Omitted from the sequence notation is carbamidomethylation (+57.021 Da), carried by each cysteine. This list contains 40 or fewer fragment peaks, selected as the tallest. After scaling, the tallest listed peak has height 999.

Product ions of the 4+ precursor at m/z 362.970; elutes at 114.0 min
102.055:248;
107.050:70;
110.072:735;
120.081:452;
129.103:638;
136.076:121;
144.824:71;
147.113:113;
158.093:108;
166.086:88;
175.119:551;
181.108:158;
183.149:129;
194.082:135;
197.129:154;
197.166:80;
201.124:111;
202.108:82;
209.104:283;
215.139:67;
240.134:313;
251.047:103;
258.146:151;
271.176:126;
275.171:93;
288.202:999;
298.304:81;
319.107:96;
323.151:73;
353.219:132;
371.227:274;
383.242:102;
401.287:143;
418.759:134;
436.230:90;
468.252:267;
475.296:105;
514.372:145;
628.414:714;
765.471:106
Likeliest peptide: KEIEIAHNLILR - 99%
Modified residues: none
Elemental formula: C65H113N19O18
Calculated monoisotopic mass: 1447.8511 Da
Explained intensity: 68%
Measured neutral mass: 1447.851 Da
Stretches of unproven order: K1-E2
Identified fragments: 288.202: y2; 110.072: H immonium; 628.414: y5; 175.119: y1; 240.134: b2-H2O; 209.104: int. AH; 371.227: b3; 468.252: b8^2; 102.055: E immonium; 181.108: int. AH-CO; 258.146: b2; 514.372: y4; 401.287: y3; 418.759: y7^2; 353.219: b3-H2O; 271.176: y2-NH3; 158.093: y1-NH3; 765.471: y6; 475.296: y8^2; 383.242: y6^2; 436.230: int. IAHN

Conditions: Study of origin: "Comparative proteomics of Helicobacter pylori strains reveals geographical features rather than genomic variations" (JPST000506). Experimental condition: organism: Helicobacter pylori. Protein cleavage by trypsin.